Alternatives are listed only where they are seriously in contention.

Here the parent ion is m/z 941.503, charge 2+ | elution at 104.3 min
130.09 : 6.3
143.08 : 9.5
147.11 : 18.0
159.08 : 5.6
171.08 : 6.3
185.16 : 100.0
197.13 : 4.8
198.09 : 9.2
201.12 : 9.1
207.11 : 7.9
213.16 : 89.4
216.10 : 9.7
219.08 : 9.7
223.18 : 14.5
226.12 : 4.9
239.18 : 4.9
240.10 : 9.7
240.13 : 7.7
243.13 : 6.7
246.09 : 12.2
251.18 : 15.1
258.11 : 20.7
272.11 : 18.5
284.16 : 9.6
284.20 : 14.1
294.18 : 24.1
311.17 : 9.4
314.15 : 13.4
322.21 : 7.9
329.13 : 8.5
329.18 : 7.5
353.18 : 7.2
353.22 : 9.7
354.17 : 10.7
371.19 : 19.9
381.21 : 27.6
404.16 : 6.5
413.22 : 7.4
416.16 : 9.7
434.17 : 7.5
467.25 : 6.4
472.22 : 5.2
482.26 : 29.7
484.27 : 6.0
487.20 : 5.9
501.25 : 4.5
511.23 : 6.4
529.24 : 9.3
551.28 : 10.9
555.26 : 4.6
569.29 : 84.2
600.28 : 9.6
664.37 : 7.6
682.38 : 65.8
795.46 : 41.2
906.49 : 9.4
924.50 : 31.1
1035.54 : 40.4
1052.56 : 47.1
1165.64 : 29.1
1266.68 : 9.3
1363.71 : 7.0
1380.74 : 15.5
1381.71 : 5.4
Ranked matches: {"LVASMNTIQEILSTSFK": 0.99}
Modifications: none; Elemental formula: C83H140N20O27S; Calculated mass: 1880.9918 Da; Explained intensity: 80%; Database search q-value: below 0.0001; Residues the ladder does not order: L1-V2, S4-M5
Fragment ions: 130.09 = y1-NH3 | 147.11 = y1 | 159.08 = AS internal | 185.16 = a2 | 198.09 = NT-H2O internal | 201.12 = LS internal | 213.16 = b2 | 216.10 = NT internal | 219.08 = SM internal | 240.10 = QE-H2O internal | 243.13 = EI internal | 246.09 = MN internal | 258.11 = QE internal | 284.20 = b3 | 294.18 = y2 | 311.17 = NTI-H2O internal | 329.18 = NTI internal | 353.18 = IQE-H2O internal | 353.22 = b4-H2O | 371.19 = IQE internal | 381.21 = y3 | 404.16 = ASMN internal | 434.17 = SMNT internal | 482.26 = y4 | 484.27 = IQEI internal | 551.28 = y5-H2O | 569.29 = y5 | 664.37 = y6-H2O | 682.38 = y6 | 795.46 = y7 | 906.49 = y8-H2O | 924.50 = y8 | 1035.54 = y9-NH3 | 1052.56 = y9 | 1165.64 = y10 | 1266.68 = y11 | 1363.71 = y12-NH3 | 1380.74 = y12

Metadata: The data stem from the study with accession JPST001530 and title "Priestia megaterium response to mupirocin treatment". The analysed material came from Priestia megaterium NBRC 15308 = ATCC 14581. Conditions of this sample: strain: NBRC 15308 (ATCC 14581). Protein digestion was performed with trypsin. Data acquired on Q Exactive.